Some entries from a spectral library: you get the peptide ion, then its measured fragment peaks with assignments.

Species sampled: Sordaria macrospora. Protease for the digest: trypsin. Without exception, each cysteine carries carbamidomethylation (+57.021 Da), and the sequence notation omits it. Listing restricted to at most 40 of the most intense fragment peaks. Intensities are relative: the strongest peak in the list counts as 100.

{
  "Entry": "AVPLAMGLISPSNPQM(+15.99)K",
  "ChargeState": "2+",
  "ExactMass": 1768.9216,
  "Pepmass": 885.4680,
  "mz": [904.417, 817.388, 282.181, 519.260, 1017.507, 1187.608, 583.327, 840.421, 800.415, 1318.654, 211.144, 753.394, 888.424, 1389.682, 953.512, 311.135, 183.149, 1123.610, 1340.618, 1254.651, 412.181, 452.287, 1001.505, 801.390, 455.260, 555.335, 696.415, 1325.689, 503.264, 1276.629, 353.217, 1130.593, 268.165, 1047.539, 654.366, 596.301, 1171.607, 413.226, 670.818, 470.243],
  "I": [100, 71, 64, 61, 58, 50, 44, 43, 43, 40, 35, 34, 34, 32, 32, 31, 30, 30, 26, 26, 25, 24, 23, 21, 21, 20, 19, 18, 18, 18, 17, 17, 15, 15, 15, 14, 14, 13, 12, 11],
  "annotation": ["y_8", "y_7", "internal PLA", "y_4", "y_9", "y_11", "b_6", "y_8-CH4SO", "y_15(2+)", "y_12", "internal PL", "y_7-CH4SO", "", "y_13", "", "", "internal PL-CO", "y_11-CH4SO", "", "y_12-CH4SO", "", "b_5", "", "", "y_4-CH4SO", "a_6", "", "y_13-CH4SO", "", "", "", "y_10", "b_3", "", "", "", "", "", "", "internal PLAMG"]
}
Est. probability: 0.99

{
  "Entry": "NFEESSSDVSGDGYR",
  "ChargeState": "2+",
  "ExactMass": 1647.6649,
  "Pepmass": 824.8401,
  "mz": [1129.475, 234.124, 1258.516, 1387.558, 1042.443, 654.285, 395.204, 262.119, 955.411, 391.161, 753.352, 868.382, 120.078, 1240.509, 567.252, 1369.551, 245.092, 217.098, 520.204, 374.134, 259.091, 277.119, 1111.468, 332.123, 175.119, 130.065, 503.175, 373.151, 241.082, 1351.522, 175.087, 328.115, 1093.452, 346.126, 1130.462, 249.123, 406.160, 356.123, 416.146, 235.106],
  "I": [100, 78, 74, 68, 67, 54, 52, 48, 47, 43, 43, 28, 25, 20, 18, 17, 14, 13, 10, 10, 8, 7, 7, 7, 7, 6, 6, 6, 5, 5, 5, 5, 4, 4, 4, 4, 4, 4, 4, 4],
  "annotation": ["y_11", "a_2", "y_12", "y_13", "y_10", "y_6", "y_3", "b_2", "y_9", "b_3", "y_7", "y_8", "", "y_12-H2O", "y_5", "y_13-H2O", "b_2-NH3", "", "b_4", "b_3-NH3", "internal EE", "internal FE", "y_11-H2O", "", "y_1", "", "b_4-NH3", "b_3-H2O", "internal EE-H2O", "", "", "internal EES-H2O", "", "internal EES", "", "internal FE-CO", "internal FEE", "", "", ""]
}
Est. probability: 0.99

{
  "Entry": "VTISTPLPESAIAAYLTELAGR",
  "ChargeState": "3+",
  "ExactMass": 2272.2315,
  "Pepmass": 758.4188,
  "mz": [646.354, 922.498, 1064.568, 993.542, 545.306, 416.262, 232.140, 201.123, 296.196, 303.178, 1562.827, 296.125, 484.278, 1178.663, 227.102, 1177.672, 466.265, 173.128, 1096.579, 1078.571, 779.422, 498.255, 1561.802, 569.292, 284.159, 385.167, 640.328, 708.394, 183.113, 595.309, 175.118, 676.399, 371.192, 1335.717, 694.414, 353.183, 183.149, 437.239, 211.144, 314.134],
  "I": [100, 81, 79, 64, 32, 29, 27, 20, 19, 19, 15, 14, 14, 13, 13, 12, 12, 11, 11, 11, 11, 10, 9, 9, 9, 9, 9, 9, 8, 8, 8, 7, 7, 7, 7, 7, 6, 6, 6, 6],
  "annotation": ["y_6", "y_8", "y_10", "y_9", "y_5", "y_4", "y_2", "b_2", "b_3-H2O", "y_3", "", "internal PES-H2O", "b_5-H2O", "", "internal PE", "y_11", "", "a_2", "b_11", "b_11-H2O", "", "internal PESAI", "y_15", "internal PESAIA", "", "", "", "", "b_2-H2O", "internal PLPESA", "y_1", "", "internal ELAG", "y_13", "b_7-H2O", "", "internal PL-CO", "internal PLPE", "internal PL", "internal PES"]
}
Est. probability: 0.99